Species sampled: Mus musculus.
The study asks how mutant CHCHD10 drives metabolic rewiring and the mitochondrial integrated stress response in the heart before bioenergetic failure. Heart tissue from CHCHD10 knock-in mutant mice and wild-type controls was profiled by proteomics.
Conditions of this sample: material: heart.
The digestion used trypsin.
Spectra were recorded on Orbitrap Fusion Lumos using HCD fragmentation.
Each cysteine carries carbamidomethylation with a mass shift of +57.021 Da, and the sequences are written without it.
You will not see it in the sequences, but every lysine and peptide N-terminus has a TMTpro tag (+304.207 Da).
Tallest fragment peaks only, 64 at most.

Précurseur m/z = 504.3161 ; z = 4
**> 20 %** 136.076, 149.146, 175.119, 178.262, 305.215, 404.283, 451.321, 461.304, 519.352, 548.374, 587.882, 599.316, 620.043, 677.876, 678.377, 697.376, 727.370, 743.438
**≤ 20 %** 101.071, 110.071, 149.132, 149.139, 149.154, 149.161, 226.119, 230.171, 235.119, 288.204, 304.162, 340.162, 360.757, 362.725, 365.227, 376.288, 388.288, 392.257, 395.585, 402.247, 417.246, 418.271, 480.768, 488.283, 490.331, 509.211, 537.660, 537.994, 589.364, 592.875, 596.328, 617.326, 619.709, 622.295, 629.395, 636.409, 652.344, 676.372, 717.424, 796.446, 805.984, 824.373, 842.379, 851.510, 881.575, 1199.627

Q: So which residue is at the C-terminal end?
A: It is lysine (K).

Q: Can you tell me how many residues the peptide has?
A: Length: 10 residues.

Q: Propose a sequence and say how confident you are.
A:
* VPQNPHGKPK	confident, 99%

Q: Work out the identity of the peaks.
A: b1 (404.283), y4(2+) (519.352), y2 (548.374), b4 (743.438), y1 (451.321), y5(2+) (587.882), intact tag (305.215), b3 (629.395), y6(2+) (636.409), H immonium (110.071), a1 (376.288), y5(3+) (392.257), internal PQN (340.162), Q immonium (101.071), b6-NH3(2+) (480.768), y9(2+) (805.984), y9(3+)+i (537.994), y9(3+) (537.660)